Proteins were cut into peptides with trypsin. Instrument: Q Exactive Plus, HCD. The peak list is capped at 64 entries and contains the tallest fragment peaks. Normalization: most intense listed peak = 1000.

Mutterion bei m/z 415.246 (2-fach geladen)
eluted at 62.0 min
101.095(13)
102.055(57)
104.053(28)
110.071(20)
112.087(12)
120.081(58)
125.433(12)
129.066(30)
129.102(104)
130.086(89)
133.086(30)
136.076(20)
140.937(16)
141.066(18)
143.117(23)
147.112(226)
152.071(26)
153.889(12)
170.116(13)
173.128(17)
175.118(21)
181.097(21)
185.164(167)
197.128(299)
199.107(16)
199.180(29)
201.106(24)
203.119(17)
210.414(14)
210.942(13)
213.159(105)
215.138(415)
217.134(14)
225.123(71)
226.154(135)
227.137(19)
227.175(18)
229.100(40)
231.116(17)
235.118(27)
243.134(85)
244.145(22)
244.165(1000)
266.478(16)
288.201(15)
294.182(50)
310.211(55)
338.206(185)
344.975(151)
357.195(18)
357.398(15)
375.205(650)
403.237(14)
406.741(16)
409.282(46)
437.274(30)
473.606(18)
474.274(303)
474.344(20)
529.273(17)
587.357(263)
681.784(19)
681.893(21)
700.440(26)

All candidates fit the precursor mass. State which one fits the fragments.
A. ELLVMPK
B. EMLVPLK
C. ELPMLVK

Best fit: A
Totals of matched b and y ions: 8 for A, 2 for B and 5 for C.

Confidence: secure
What each peak is: 102.055 a1+, 104.053 immonium M, 129.102 y1-H2O+, 130.086 y1-NH3+, 147.112 y1+, 185.164 int(LV-CO), 199.180 int(LL-CO), 201.106 int(MP-CO), 203.119 int(VM-CO), 213.159 int(LV), 215.138 a2+, 225.123 b2-H2O+, 226.154 y2-H2O+, 227.137 y2-NH3+, 227.175 int(LL), 229.100 int(MP), 231.116 int(VM), 243.134 b2+, 244.165 y2+, 294.182 y5++, 338.206 b3-H2O+, 357.195 y3-H2O+, 375.205 y3+, 437.274 b4-H2O+, 474.274 y4+, 587.357 y5+, 700.440 y6+